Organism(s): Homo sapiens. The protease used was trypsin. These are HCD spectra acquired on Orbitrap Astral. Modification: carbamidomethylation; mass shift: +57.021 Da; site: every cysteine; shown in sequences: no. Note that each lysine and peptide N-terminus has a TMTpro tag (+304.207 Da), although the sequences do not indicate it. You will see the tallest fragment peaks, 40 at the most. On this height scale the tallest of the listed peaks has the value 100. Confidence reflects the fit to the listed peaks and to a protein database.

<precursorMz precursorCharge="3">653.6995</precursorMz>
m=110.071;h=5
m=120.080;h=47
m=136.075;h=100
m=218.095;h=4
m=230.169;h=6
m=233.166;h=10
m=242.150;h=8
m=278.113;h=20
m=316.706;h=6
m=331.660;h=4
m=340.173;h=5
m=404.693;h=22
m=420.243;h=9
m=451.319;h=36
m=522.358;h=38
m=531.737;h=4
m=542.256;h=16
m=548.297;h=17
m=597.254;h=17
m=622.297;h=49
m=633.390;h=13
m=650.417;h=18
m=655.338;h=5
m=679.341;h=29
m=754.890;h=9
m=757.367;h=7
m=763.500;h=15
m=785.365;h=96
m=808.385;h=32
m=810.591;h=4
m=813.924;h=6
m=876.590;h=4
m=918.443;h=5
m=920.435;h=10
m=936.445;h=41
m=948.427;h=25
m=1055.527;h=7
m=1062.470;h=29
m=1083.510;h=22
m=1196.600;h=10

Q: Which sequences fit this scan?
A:
  ENMEQFIIQAK | 99%

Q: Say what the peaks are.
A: 451.319 (y1) | 522.358 (y2) | 650.417 (y3) | 763.500 (y4) | 876.590 (y5) | 548.297 (b2) | 679.341 (b3) | 808.385 (b4) | 936.445 (b5) | 1083.510 (b6) | 1196.600 (b7) | 633.390 (y3-NH3) | 918.443 (b5-H2O) | 242.150 (int. IQ) | 120.080 (imm. F)

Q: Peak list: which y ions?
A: y1, y2, y3, y4 and y5.

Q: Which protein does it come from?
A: Formin-2 (FMN2, Q9NZ56), residues 1611 to 1621.

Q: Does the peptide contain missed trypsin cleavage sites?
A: No site was missed.

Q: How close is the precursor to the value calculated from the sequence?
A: With a calculated m/z of 653.7004, the error comes to -1.3 ppm.